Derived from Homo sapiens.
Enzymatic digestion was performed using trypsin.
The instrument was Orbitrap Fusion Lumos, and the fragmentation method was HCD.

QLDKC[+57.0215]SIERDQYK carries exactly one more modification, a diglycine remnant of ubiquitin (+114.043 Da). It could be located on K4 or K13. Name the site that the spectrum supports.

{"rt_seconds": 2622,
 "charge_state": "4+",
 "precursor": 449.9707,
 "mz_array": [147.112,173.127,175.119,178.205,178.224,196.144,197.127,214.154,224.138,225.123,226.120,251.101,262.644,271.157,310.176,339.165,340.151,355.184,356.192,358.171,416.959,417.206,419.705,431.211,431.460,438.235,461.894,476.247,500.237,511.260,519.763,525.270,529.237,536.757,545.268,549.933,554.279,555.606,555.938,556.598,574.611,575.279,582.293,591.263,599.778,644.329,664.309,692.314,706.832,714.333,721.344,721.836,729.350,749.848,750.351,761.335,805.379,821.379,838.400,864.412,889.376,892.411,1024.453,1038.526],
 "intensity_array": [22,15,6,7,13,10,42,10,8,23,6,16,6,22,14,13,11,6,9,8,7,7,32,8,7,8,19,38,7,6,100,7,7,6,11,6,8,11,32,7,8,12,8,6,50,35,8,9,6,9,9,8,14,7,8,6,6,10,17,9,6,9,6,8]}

The modified site is K4, giving QLDK[+114.0429]C[+57.0215]SIERDQYK. Evidence: y7 2+ at 476.247, y8 2+ at 519.763 and y9 2+ at 599.778. Fits K4. Does not fit K13.

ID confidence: confident, 99%
Peak annotations:
| m/z | ion |
|---|---|
| 147.112 | y1 |
| 214.154 | a2 |
| 224.138 | b2-H2O |
| 225.123 | b2-NH3 |
| 310.176 | y2 |
| 339.165 | b3-H2O |
| 340.151 | b3-NH3 |
| 355.184 | y5 2+ |
| 358.171 | internal-DK[+114.0429] |
| 419.705 | y6 2+ |
| 438.235 | y3 |
| 476.247 | y7 2+ |
| 519.763 | y8 2+ |
| 529.237 | internal-ERDQ |
| 582.293 | b4-NH3 |
| 591.263 | y9-NH3 2+ |
| 599.778 | y9 2+ |
| 821.379 | y6-NH3 |
| 838.400 | y6 |
| 1038.526 | y8 |